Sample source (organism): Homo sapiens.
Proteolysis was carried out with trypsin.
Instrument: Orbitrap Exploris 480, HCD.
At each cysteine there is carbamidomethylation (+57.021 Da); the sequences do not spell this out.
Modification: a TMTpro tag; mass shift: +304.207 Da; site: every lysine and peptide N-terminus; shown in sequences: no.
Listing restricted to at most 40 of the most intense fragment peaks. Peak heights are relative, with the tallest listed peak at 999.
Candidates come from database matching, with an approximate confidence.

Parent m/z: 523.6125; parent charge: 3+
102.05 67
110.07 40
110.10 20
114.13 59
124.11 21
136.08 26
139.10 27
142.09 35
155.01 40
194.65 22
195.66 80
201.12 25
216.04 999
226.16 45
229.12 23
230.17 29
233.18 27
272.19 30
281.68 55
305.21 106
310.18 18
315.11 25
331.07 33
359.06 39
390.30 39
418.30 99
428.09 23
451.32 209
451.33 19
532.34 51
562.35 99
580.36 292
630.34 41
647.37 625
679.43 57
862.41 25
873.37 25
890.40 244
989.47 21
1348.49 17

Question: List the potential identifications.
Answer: INDY(+79.97)VEK, probability 0.99

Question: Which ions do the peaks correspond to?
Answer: 451.32 -> y1, 226.16 -> y1^2+, 580.36 -> y2, 679.43 -> y3, 418.30 -> b1, 532.34 -> b2, 647.37 -> b3, 890.40 -> b4, 989.47 -> b5, 562.35 -> y2-H2O, 281.68 -> y2-H2O^2+, 630.34 -> b3-NH3, 873.37 -> b4-NH3, 390.30 -> a1, 862.41 -> a4, 201.12 -> int(VE-CO), 229.12 -> int(VE), 331.07 -> int(DY(+79.97)-CO), 359.06 -> int(DY(+79.97)), 102.05 -> Imm-E, 136.08 -> Imm-Y, 216.04 -> Imm-Y(ph), 305.21 -> cleaved tag

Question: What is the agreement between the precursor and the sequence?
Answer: That is an error of +0.8 ppm, since the calculated m/z is 523.6121.